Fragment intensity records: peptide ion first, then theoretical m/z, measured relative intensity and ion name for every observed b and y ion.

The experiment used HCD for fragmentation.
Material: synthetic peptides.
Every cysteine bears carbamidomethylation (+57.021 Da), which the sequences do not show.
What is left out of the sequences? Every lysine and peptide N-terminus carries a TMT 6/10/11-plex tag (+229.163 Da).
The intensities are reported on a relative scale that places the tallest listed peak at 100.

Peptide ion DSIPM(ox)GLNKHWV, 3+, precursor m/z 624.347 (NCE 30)
[
[912.525, 11] (y5),
[846.423, 11] (b6),
[784.437, 22] (b10 2+),
[715.908, 44] (b9 2+),
[663.863, 11] (y9 2+),
[545.313, 100] (b3),
[441.224, 33] (y3),
[432.229, 22] (b2),
[345.197, 33] (b1),
[304.166, 22] (y2)
]

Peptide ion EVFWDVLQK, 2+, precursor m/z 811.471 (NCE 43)
[
[1164.661, 2] (y7),
[1118.608, 3] (b7),
[1017.593, 3] (y6),
[1005.524, 8] (b6),
[906.456, 38] (b5),
[831.514, 6] (y5),
[791.429, 4] (b4),
[716.487, 10] (y4),
[617.418, 13] (y3),
[605.350, 22] (b3),
[504.334, 18] (y2),
[458.281, 46] (b2),
[376.276, 31] (y1),
[359.213, 100] (b1)
]

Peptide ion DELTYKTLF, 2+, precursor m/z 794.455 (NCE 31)
[
[1309.740, 3] (b7),
[1243.714, 21] (y8),
[1208.693, 4] (b6),
[1114.671, 18] (y7),
[1001.587, 20] (y6),
[900.539, 15] (y5),
[851.435, 14] (b5),
[737.476, 14] (y4),
[711.916, 95] (b8 2+),
[688.371, 19] (b4),
[655.374, 100] (b7 2+),
[604.850, 65] (b6 2+),
[587.324, 21] (b3),
[474.240, 28] (b2),
[345.197, 38] (b1),
[279.170, 3] (y2),
[166.086, 2] (y1)
]

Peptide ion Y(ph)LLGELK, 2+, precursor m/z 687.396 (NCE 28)
[
[998.516, 26] (b6),
[901.592, 26] (y6),
[885.432, 45] (b5),
[788.508, 29] (y5),
[756.389, 15] (b4),
[699.368, 66] (b3),
[675.424, 80] (y4),
[618.402, 19] (y3),
[586.284, 42] (b2),
[489.360, 88] (y2),
[473.200, 62] (b1),
[376.276, 100] (y1)
]

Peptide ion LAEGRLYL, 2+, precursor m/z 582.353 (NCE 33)
[
[821.452, 54] (y7),
[750.414, 9] (y6),
[621.372, 70] (y5),
[600.355, 11] (b4),
[543.334, 83] (b3),
[516.806, 72] (b7 2+),
[435.274, 25] (b6 2+),
[414.291, 30] (b2),
[408.249, 2] (y3),
[378.732, 100] (b5 2+),
[343.254, 55] (b1),
[295.165, 46] (y2),
[132.102, 10] (y1)
]

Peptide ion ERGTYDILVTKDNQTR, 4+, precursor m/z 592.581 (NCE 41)
[
[1177.641, 1] (b8),
[1064.557, 2] (b7),
[951.473, 6] (b6),
[847.967, 1] (y12 2+),
[766.436, 2] (y11 2+),
[731.735, 1] (b15 3+),
[708.922, 6] (y10 2+),
[655.367, 2] (b13 3+),
[652.380, 9] (y9 2+),
[638.859, 3] (b9 2+),
[633.295, 5] (y5),
[617.352, 5] (b12 3+),
[595.838, 11] (y8 2+),
[589.324, 14] (b8 2+),
[579.010, 1] (b11 3+),
[546.304, 8] (y7 2+),
[532.782, 16] (b7 2+),
[518.268, 24] (y4),
[495.780, 3] (y6 2+),
[476.240, 100] (b6 2+),
[418.727, 3] (b5 2+),
[404.225, 2] (y3),
[359.213, 3] (b1),
[337.195, 2] (b4 2+),
[286.671, 1] (b3 2+),
[276.167, 3] (y2),
[258.161, 6] (b2 2+),
[175.119, 17] (y1)
]

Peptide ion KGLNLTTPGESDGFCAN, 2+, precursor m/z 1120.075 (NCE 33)
[
[1469.873, 11] (b10),
[1340.830, 5] (b9),
[1186.756, 100] (b7),
[1154.442, 7] (y11),
[1085.708, 56] (b6),
[1054.048, 11] (b16 2+),
[1053.394, 47] (y10),
[1018.530, 23] (b15 2+),
[984.661, 31] (b5),
[938.514, 28] (b14 2+),
[871.577, 37] (b4),
[864.980, 48] (b13 2+),
[836.470, 88] (b12 2+),
[778.956, 17] (b11 2+),
[770.277, 6] (y7),
[757.534, 15] (b3),
[735.440, 30] (b10 2+),
[670.919, 8] (b9 2+),
[644.450, 7] (b2),
[587.428, 26] (b1),
[511.197, 3] (y4),
[364.129, 19] (y3),
[133.061, 3] (y1)
]

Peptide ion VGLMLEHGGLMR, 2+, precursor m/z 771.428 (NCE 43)
[
[1367.738, 7] (b11),
[1213.618, 40] (y11),
[1156.597, 9] (y10),
[1123.613, 6] (b9),
[1043.512, 19] (y9),
[912.472, 21] (y8),
[872.511, 87] (b6),
[799.388, 18] (y7),
[743.469, 53] (b5),
[670.345, 93] (y6),
[630.385, 100] (b4),
[618.852, 6] (b10 2+),
[607.313, 7] (y11 2+),
[562.310, 54] (b9 2+),
[533.799, 48] (b8 2+),
[533.286, 31] (y5),
[505.289, 29] (b7 2+),
[499.344, 85] (b3),
[419.243, 4] (y3),
[386.260, 73] (b2),
[329.239, 54] (b1),
[306.159, 14] (y2),
[175.119, 73] (y1)
]

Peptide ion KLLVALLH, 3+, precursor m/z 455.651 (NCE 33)
[
[1096.786, 2] (b6),
[983.702, 3] (b5),
[605.439, 21] (b7 2+),
[548.897, 66] (b6 2+),
[492.355, 100] (b5 2+),
[456.836, 31] (b4 2+),
[407.302, 13] (b3 2+),
[350.760, 3] (b2 2+),
[294.218, 2] (b1 2+),
[269.161, 6] (y2),
[156.077, 73] (y1)
]

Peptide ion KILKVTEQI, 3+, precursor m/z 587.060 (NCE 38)
[
[1059.661, 4] (y7),
[946.577, 4] (y6),
[814.539, 6] (b8 2+),
[750.510, 18] (b7 2+),
[685.989, 7] (b6 2+),
[635.465, 7] (b5 2+),
[586.876, 100] (y8 2+),
[585.931, 13] (b4 2+),
[530.334, 11] (y7 2+),
[407.302, 7] (b3 2+),
[350.760, 7] (b2 2+),
[294.218, 7] (b1 2+),
[260.160, 4] (y2),
[132.102, 4] (y1)
]